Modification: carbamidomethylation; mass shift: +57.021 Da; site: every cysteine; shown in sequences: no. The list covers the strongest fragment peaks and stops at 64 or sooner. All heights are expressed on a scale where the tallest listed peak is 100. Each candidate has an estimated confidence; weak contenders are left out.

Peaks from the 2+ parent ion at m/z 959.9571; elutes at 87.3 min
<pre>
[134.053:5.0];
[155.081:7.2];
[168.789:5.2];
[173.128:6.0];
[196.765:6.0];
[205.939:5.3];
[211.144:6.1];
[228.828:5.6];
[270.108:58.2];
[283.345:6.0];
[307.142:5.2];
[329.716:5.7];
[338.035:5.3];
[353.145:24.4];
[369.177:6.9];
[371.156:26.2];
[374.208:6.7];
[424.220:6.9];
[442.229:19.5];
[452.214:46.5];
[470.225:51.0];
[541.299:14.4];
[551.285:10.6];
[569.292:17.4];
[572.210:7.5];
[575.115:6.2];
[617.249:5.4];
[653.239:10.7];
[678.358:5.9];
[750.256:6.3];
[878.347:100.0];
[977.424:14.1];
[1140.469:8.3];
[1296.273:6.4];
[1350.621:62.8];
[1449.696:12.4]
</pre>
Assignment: PGDTVVPLYVPQCGECK
Confidence: 99%
PTMs: only the fixed ones | Theoretical neutral mass: 1917.8965 Da | Mass error: +1.7 ppm | Explained intensity: 84% | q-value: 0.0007 | Measured neutral mass: 1917.900 Da
Ions assigned:
b(2) 155.081
PL internal 211.144
b(3) 270.108
y(2) 307.142
b(4)-H2O 353.145
b(4) 371.156
PLY internal 374.208
a(5) 442.229
b(5)-H2O 452.214
b(5) 470.225
a(6) 541.299
b(6)-H2O 551.285
b(6) 569.292
PQCGE internal 572.210
y(5) 653.239
y(7) 878.347
y(8) 977.424
y(9) 1140.469
y(11) 1350.621
y(12) 1449.696

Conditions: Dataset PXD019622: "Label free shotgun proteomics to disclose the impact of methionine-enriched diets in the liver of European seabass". Species of origin: Dicentrarchus labrax. Proteins were subjected to digestion with trypsin. Spectra from Q Exactive.